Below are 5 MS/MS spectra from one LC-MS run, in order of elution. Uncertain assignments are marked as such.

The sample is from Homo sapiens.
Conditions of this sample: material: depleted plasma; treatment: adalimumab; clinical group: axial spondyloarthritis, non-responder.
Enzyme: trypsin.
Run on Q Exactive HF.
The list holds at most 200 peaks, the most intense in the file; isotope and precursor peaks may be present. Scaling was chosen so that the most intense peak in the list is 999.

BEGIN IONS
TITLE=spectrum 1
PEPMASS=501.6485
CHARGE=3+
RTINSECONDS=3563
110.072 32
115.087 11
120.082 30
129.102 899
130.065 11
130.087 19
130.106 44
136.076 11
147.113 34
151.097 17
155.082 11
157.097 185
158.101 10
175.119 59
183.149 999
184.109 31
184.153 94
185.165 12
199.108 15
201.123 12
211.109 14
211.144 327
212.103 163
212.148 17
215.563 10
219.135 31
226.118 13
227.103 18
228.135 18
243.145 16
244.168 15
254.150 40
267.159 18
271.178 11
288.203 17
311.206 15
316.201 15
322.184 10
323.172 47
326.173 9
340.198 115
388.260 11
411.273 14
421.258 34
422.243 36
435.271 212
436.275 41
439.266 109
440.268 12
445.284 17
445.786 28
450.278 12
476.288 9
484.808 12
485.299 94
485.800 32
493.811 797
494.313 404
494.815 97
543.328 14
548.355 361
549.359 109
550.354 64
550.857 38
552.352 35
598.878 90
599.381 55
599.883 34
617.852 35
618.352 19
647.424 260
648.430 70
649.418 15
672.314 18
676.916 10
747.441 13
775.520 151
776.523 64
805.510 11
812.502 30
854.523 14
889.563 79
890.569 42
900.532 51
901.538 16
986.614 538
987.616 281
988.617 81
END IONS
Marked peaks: none made
Suggested sequence: unknown

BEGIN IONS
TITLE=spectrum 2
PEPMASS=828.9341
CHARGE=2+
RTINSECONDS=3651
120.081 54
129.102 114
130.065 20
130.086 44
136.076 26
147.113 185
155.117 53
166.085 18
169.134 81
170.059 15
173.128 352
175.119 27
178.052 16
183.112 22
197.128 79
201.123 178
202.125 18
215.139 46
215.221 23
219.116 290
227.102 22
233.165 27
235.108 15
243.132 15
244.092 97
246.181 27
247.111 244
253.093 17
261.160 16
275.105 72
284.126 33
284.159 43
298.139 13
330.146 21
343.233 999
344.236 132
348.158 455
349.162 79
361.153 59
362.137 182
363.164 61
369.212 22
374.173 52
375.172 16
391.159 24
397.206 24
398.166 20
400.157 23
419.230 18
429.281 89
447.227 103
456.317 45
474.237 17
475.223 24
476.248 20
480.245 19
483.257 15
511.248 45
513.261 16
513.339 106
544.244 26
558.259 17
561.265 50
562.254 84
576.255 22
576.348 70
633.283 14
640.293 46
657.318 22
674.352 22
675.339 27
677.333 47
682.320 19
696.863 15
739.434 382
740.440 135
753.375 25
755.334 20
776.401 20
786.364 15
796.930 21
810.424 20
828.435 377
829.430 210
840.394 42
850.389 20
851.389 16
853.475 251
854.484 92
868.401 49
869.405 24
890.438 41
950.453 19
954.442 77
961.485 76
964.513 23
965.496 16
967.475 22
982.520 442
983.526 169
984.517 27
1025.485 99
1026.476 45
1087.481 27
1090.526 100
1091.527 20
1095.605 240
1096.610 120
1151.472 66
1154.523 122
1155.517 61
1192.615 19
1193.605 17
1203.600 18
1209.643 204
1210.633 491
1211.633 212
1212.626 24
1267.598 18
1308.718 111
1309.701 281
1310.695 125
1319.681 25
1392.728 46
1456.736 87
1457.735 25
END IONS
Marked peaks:
* 147.113 = y1
* 246.181 = y2
* 343.233 = y3
* 456.317 = y4
* 513.339 = y5
* 739.434 = y7
* 853.475 = y8
* 982.520 = y9
* 1095.605 = y10
* 1210.633 = y11
* 1309.701 = y12
* 1456.736 = y13
* 201.123 = b2
* 348.158 = b3
* 447.227 = b4
* 562.254 = b5
* 675.339 = b6
* 129.102 = y1-H2O
* 130.086 = y1-NH3
* 964.513 = y9-H2O
* 965.496 = y9-NH3
* 1192.615 = y11-H2O
* 1392.728 = y13-CH4SO
* 183.112 = b2-H2O
* 284.159 = b3-CH4SO
* 330.146 = b3-H2O
* 544.244 = b5-H2O
* 786.364 = b7-H2O
* 173.128 = a2
* 419.230 = a4
* 796.930 = p-CH4SO 2+
* 169.134 = internal PV-CO
* 197.128 = internal PV
* 215.139 = internal IE-CO
* 219.116 = internal VM[+15.9949]-CO
* 227.102 = internal PE
* 243.132 = internal IE
* 244.092 = internal EN
* 247.111 = internal VM[+15.9949]
* 284.126 = internal PEG
* 362.137 = internal M[+15.9949]VN[+0.9840]
* 397.206 = internal PEGI
* 398.166 = internal NPEG
* 475.223 = internal M[+15.9949]VN[+0.9840]I
* 202.125 = b2 isotope
* 344.236 = y3 isotope
* 349.162 = b3 isotope
* 740.440 = y7 isotope
* 854.484 = y8 isotope
* 983.526 = y9 isotope
* 1096.610 = y10 isotope
* 1211.633 = y11 isotope
* 1310.695 = y12 isotope
* 1457.735 = y13 isotope
Suggested sequence: TVM[+15.9949]VN[+0.9840]IENPEGIPVK
Confidence in the match: high

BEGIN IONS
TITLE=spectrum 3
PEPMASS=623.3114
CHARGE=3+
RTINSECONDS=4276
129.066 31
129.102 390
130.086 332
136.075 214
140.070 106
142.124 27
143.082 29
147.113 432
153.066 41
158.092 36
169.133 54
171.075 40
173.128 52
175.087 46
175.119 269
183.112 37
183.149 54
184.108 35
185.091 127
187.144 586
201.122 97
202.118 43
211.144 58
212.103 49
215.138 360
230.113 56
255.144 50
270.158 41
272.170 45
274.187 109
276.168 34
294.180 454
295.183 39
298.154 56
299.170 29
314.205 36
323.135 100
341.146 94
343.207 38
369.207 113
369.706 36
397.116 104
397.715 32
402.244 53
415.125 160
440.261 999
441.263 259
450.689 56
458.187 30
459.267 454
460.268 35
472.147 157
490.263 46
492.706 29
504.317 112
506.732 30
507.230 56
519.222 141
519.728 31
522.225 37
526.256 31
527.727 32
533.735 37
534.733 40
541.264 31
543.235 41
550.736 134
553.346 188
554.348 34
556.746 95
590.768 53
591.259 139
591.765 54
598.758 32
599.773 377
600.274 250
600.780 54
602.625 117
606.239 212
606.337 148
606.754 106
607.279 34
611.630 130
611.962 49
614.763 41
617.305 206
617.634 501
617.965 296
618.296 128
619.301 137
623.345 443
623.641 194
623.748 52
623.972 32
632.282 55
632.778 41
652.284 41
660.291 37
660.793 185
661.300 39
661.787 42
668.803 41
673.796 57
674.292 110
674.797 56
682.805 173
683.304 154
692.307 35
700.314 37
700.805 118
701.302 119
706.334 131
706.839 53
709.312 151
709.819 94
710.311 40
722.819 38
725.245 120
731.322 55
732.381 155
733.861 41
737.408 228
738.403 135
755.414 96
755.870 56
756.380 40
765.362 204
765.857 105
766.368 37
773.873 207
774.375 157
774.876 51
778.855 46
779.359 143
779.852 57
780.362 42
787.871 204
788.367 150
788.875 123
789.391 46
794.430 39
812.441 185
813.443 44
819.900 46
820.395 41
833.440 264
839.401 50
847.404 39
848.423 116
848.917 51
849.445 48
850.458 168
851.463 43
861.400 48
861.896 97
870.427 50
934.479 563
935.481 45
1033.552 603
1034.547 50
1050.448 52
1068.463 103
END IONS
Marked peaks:
* 147.113 = y1
* 294.180 = y2
* 504.317 = y4
* 556.746 = y10 2+
* 706.334 = y13 2+
* 755.870 = y14 2+
* 819.900 = y15 2+
* 870.427 = y16 2+
* 230.113 = b2
* 129.102 = y1-H2O
* 130.086 = y1-NH3
* 276.168 = y2-H2O
* 212.103 = b2-H2O
* 341.146 = b3-NH3
* 526.256 = b5-H2O
* 202.118 = a2
* 617.305 = p-H2O 3+
* 617.634 = p-NH3 3+
* 295.183 = y2 isotope
* 617.965 = p-NH3 3+ isotope
* 618.296 = p-NH3 3+ 2nd isotope
* 706.839 = y13 2+ isotope
* 820.395 = y15 2+ isotope
Suggested sequence: QTQVSVLPEGGETPLFK plus a potassium ion in place of a proton (+37.956 Da), site not determined
Confidence in the match: fairly high

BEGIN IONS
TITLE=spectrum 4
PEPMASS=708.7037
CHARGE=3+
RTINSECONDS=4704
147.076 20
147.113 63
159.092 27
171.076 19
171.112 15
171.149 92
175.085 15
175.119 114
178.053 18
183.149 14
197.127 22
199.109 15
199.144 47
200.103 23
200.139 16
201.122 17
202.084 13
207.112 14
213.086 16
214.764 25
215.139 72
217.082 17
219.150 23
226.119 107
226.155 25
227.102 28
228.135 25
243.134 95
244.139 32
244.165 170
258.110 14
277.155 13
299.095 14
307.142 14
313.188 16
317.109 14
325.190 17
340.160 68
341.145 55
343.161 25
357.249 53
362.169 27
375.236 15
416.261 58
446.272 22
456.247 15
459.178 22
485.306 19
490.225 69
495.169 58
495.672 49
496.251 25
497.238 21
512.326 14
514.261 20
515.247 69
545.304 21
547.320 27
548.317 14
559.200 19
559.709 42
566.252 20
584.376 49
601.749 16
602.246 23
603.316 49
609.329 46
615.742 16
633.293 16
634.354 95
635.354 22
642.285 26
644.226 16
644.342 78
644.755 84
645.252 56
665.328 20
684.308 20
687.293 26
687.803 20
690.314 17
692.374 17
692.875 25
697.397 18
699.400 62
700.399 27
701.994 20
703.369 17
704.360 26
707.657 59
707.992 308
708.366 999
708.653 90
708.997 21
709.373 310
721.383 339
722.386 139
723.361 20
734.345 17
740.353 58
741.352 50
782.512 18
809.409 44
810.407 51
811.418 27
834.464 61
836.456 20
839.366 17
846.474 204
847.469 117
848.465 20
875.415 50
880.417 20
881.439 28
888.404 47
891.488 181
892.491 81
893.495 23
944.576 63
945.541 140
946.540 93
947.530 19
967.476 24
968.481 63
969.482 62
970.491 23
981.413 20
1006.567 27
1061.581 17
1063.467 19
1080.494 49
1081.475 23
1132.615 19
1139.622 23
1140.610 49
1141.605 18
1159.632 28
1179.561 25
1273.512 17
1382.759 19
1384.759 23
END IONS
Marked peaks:
* 147.113 = y1
* 244.165 = y2
* 357.249 = y3
* 485.306 = y4
* 584.376 = y5
* 699.400 = y6
* 846.474 = y7
* 945.541 = y8
* 1159.632 = y10
* 644.342 = y11 2+
* 1384.759 = y12
* 692.875 = y12 2+
* 199.144 = b2
* 313.188 = b3
* 514.261 = b5
* 740.353 = b7
* 1080.494 = b10
* 1179.561 = b11
* 226.155 = y2-H2O
* 496.251 = b5-H2O
* 497.238 = b5-NH3
* 1063.467 = b10-NH3
* 171.149 = a2
* 341.145 = internal PQN[+0.9840]
* 343.161 = internal QN[+0.9840]V
* 362.169 = internal VFD
* 456.247 = internal DVQI
* 490.225 = internal FDVQ
* 700.399 = y6 isotope
* 741.352 = b7 isotope
* 946.540 = y8 isotope
Suggested sequence: VVNNSPQ[+0.9840]PQN[+0.9840]VVFDVQIPK
Confidence in the match: medium
Close rivals: VVNN[+0.9840]SPQPQN[+0.9840]VVFDVQIPK (very low); VVNNSPQ[+0.9840]PQ[+0.9840]NVVFDVQIPK (very low)
These differ only in where the modification sits.

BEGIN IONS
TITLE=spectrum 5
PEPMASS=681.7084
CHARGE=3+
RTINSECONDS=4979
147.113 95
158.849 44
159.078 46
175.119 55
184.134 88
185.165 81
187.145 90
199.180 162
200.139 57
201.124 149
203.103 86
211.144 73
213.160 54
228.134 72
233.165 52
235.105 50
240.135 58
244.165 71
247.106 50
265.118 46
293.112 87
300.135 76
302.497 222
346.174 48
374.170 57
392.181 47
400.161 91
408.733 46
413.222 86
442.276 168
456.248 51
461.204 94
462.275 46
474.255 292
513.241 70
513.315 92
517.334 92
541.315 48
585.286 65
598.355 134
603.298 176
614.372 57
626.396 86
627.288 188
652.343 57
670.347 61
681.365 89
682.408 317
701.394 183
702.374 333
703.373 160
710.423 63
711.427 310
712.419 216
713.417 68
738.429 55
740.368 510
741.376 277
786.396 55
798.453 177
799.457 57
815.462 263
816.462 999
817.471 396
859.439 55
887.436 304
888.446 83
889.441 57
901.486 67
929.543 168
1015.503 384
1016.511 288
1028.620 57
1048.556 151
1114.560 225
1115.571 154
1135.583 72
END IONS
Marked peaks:
* 147.113 = y1
* 517.334 = y4
* 816.462 = y6
* 408.733 = y6 2+
* 929.543 = y7
* 1028.620 = y8
* 400.161 = b3
* 513.241 = b4
* 627.288 = b5
* 740.368 = b6
* 887.436 = b7
* 1015.503 = b8
* 1114.560 = b9
* 701.394 = y5-H2O
* 702.374 = y5-NH3
* 798.453 = y6-H2O
* 235.105 = a2
* 859.439 = a7
* 185.165 = internal VL-CO
* 200.139 = internal IN-CO
* 211.144 = internal LP
* 213.160 = internal VL
* 228.134 = internal IN
* 300.135 = internal PW[+15.9949]
* 541.315 = internal PW[+15.9949]LK
* 703.373 = y5-NH3 isotope
* 741.376 = b6 isotope
* 799.457 = y6-H2O isotope
* 817.471 = y6 isotope
* 888.446 = b7 isotope
* 889.441 = b7 2nd isotope
* 1016.511 = b8 isotope
* 1115.571 = b9 isotope
Suggested sequence: DFHINLFQVLPW[+15.9949]LKEK
Confidence in the match: medium
Close rivals: DFHINLFQVLP[+15.9949]WLKEK (very low)
These differ only in where the modification sits.